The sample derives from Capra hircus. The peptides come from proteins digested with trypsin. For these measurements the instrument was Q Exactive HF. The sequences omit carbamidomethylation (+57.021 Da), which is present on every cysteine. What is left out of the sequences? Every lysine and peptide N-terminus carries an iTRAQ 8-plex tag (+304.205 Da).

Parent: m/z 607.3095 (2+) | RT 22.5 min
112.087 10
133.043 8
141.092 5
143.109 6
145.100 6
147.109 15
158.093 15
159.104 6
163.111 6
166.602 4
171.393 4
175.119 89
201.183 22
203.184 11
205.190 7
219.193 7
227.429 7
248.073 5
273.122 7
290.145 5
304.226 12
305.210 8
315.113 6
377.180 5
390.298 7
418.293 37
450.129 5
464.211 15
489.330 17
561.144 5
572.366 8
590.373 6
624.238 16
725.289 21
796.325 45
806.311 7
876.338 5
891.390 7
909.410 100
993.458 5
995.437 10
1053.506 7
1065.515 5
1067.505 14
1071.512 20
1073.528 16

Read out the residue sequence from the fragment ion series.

The precursor has m/z 607.3095 and charge 2+, which gives a neutral mass of 1212.604 Da.

y series, reading in from the C-terminus, initial value water plus a proton (19.018):
y1 175.119: +156.101 = R
y2 290.145: +115.026 = D
y3 377.180: +87.035 = S
y4 464.211: +87.031 = S
y5 624.238: +160.027 = C(+57.02)
y6 725.289: +101.051 = T
y7 796.325: +71.036 = A
From the end of the y ladder to the whole peptide (MH+): 417.29 = L/I with the terminal +304.21

Start at 1.007 (a proton) and follow the b series from the N-terminus:
b1 418.293: +417.286 = L/I with the terminal +304.21
b2 489.330: +71.037 = A
b3 590.373: +101.043 = T

The peptide matched here is LATCSSDR; its mass is calculated as 1212.608 Da. Note that the steps do not separate L from I.

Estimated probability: 99%
Matched peaks:
m/z 112.087: imm R-NH3
m/z 133.043: imm C(cam)
m/z 158.093: y1-NH3
m/z 175.119: y1
m/z 273.122: y2-NH3
m/z 290.145: y2
m/z 305.210: intact tag
m/z 377.180: y3
m/z 390.298: a1
m/z 418.293: b1
m/z 450.129: int. CSSD
m/z 464.211: y4
m/z 489.330: b2
m/z 572.366: b3-H2O
m/z 590.373: b3
m/z 624.238: y5
m/z 725.289: y6
m/z 796.325: y7